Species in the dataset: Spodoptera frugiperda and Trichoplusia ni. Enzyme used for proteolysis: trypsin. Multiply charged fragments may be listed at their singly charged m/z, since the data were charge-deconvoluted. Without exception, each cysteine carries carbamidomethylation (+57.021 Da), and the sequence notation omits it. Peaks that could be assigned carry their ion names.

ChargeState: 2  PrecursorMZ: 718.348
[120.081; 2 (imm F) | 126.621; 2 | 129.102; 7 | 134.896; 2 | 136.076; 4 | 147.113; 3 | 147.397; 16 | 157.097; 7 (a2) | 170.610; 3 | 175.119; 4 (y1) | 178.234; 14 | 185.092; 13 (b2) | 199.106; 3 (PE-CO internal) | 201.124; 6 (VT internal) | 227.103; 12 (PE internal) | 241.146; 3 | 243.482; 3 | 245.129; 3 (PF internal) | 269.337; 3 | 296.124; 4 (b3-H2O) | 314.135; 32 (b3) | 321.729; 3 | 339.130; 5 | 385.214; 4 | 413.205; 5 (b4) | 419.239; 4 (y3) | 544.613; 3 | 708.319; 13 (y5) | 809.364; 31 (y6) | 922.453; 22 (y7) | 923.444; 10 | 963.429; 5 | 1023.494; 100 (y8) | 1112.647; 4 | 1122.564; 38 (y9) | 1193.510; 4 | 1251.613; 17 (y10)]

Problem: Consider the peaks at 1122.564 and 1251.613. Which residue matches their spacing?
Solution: A gap of 129.049 fits glutamate (E), residue mass 129.043.

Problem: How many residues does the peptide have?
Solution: 12 residues in total.

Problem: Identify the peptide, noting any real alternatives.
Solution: SPEVTLTCEPFR
P(correct): 0.99